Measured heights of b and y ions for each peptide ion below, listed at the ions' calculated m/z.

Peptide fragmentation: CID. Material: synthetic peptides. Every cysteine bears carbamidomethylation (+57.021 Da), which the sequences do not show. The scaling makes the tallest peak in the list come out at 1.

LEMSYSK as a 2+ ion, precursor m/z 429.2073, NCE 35
243.134 0.39 b2
374.174 0.02 b3
397.208 0.02 y3
484.240 0.10 y4
615.281 1.00 y5
744.323 0.11 y6

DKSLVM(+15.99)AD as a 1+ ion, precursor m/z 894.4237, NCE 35
331.161 0.02 b3
352.117 0.08 y3
444.245 0.08 b4
451.186 0.14 y4
543.314 0.76 b5
564.270 0.07 y5
651.302 0.15 y6
690.349 0.44 b6
761.386 1.00 b7
779.397 0.55 y7

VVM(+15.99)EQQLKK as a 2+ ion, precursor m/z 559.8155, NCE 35
199.144 0.10 b2
275.208 0.10 y2
346.180 0.10 b3
388.292 0.05 y3
460.747 1.00 y7 2+
475.222 0.10 b4
486.763 0.10 b8 2+
510.281 0.55 y8 2+
516.350 0.10 y4
644.409 0.15 y5
731.339 0.10 b6
773.452 0.35 y6
844.423 0.25 b7
920.487 0.45 y7
972.518 0.05 b8

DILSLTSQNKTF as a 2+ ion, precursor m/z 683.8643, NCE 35
342.202 0.10 b3
429.234 0.08 b4
509.272 0.08 y4
513.267 0.03 y9 2+
542.318 0.23 b5
569.809 0.13 y10 2+
601.325 1.00 b11 2+
626.351 0.04 y11 2+
637.330 0.06 y5
643.366 0.20 b6
724.362 0.28 y6
730.398 0.03 b7
825.410 0.29 y7
858.457 0.08 b8
938.494 0.08 y8
972.500 0.11 b9
1025.526 0.24 y9
1100.595 0.54 b10
1138.610 0.05 y10
1201.642 0.38 b11

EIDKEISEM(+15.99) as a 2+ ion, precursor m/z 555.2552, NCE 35
166.053 0.09 y1
243.134 0.06 b2
295.096 0.09 y2
358.161 0.02 b3
364.695 0.02 b6 2+
382.128 1.00 y3
408.211 0.11 b7 2+
434.192 0.02 y7 2+
472.732 0.03 b8 2+
486.256 0.69 b4
490.734 0.07 y8 2+
495.212 0.10 y4
615.298 0.02 b5
624.255 0.44 y5
728.383 0.26 b6
752.349 0.07 y6
815.415 0.04 b7
867.376 0.30 y7
944.457 0.09 b8

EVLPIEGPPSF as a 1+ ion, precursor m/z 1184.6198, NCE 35
350.171 0.02 y3
447.224 0.43 y4
504.245 0.16 y5
633.288 0.11 y6
681.382 0.09 b6
738.403 0.04 b7
835.456 0.02 b8
843.425 1.00 y8
956.509 0.24 y9
1019.541 0.07 b10

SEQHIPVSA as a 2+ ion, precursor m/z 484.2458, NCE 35
177.087 0.44 y2
217.082 0.03 b2
276.155 0.02 y3
373.208 0.40 y4
396.206 0.10 b7 2+
439.722 0.99 b8 2+
595.283 0.47 b5
623.351 0.02 y6
692.336 0.04 b6
751.410 0.06 y7
791.405 1.00 b7
878.437 0.04 b8

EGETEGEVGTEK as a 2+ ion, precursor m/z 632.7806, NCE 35
276.155 0.03 y2
316.114 0.04 b3
377.203 0.07 y3
417.162 0.03 b4
434.225 0.40 y4
475.227 0.07 y9 2+
533.293 0.30 y5
539.749 0.02 y10 2+
546.204 0.07 b5
662.336 0.07 y6
719.357 1.00 y7
732.268 0.03 b7
831.337 0.06 b8
848.400 0.23 y8
888.358 0.02 b9
949.447 0.18 y9
989.406 0.01 b10
1078.490 0.01 y10
1118.448 0.02 b11

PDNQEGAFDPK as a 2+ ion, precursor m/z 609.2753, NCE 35
213.087 0.02 b2
244.166 0.47 y2
317.663 0.02 y6 2+
327.130 0.02 b3
359.193 0.04 y3
446.214 0.01 y8 2+
455.188 0.04 b4
503.235 0.02 y9 2+
506.261 0.04 y4
560.749 0.02 y10 2+
577.298 0.07 y5
584.231 0.05 b5
634.320 0.08 y6
712.290 0.02 b7
763.362 0.08 y7
859.358 0.03 b8
891.421 0.03 y8
974.385 1.00 b9
1005.464 0.04 y9
1120.491 0.02 y10

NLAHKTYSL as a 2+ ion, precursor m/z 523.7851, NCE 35
219.134 0.16 y2
228.134 0.44 b2
282.666 0.08 b5 2+
299.171 0.25 b3
374.703 0.17 y6 2+
382.197 0.04 y3
410.222 0.88 y7 2+
414.722 0.07 b7 2+
436.230 0.18 b4
458.238 0.24 b8 2+
466.764 0.16 y8 2+
483.245 0.03 y4
564.325 0.08 b5
611.340 0.36 y5
665.373 0.08 b6
748.399 0.90 y6
819.436 1.00 y7
828.436 0.17 b7
915.468 0.03 b8

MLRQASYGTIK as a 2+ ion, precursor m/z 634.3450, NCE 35
245.132 0.09 b2
260.197 0.18 y2
361.245 0.09 y3
401.233 0.23 b3
418.266 0.18 y4
504.750 0.14 b9 2+
512.283 0.23 y9 2+
529.292 0.23 b4
561.292 0.18 b10 2+
568.825 0.14 y10 2+
581.329 0.23 y5
600.329 0.23 b5
668.361 0.18 y6
687.361 0.23 b6
739.398 0.14 y7
850.424 0.45 b7
867.457 0.18 y8
907.445 0.27 b8
1008.493 0.73 b9
1023.558 0.14 y9
1121.577 1.00 b10